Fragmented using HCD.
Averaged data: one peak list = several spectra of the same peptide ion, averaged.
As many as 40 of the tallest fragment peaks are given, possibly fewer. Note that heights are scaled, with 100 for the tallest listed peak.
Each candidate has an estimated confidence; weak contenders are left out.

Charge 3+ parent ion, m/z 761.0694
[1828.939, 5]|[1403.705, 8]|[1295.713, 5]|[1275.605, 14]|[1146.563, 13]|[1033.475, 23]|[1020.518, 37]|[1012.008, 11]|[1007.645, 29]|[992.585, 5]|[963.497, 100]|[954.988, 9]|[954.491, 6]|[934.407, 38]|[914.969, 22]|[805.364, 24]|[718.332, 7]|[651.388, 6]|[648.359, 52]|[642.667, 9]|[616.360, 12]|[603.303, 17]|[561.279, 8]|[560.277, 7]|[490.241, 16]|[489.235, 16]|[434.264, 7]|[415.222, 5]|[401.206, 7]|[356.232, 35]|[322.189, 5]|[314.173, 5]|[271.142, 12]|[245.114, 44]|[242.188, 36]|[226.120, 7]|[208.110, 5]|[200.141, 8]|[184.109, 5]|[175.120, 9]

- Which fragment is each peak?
  y1 +R	175.120
y4 +QNW	603.303
y5 +D	718.332
y6 +S	805.364
y7 +E	934.407
y8 +V	1033.475
y9 +L	1146.563
y10 +E	1275.605
y11 +K	1403.705
y15	1828.939
y15(2+)	914.969
y16(2+) +P	963.497
y16(3+)	642.667
y17(2+) +N	1020.518
b2 +LK	242.188
b3 +N	356.232
y16-18(2+)	954.491
y16-17(2+)	954.988
y17-17(2+)	1012.008
b11-17(2+)	616.360
internal-PQ	226.120
internal-PPQSLK	651.388

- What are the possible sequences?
  LKNPPQSLKELVESDQNWR (99%)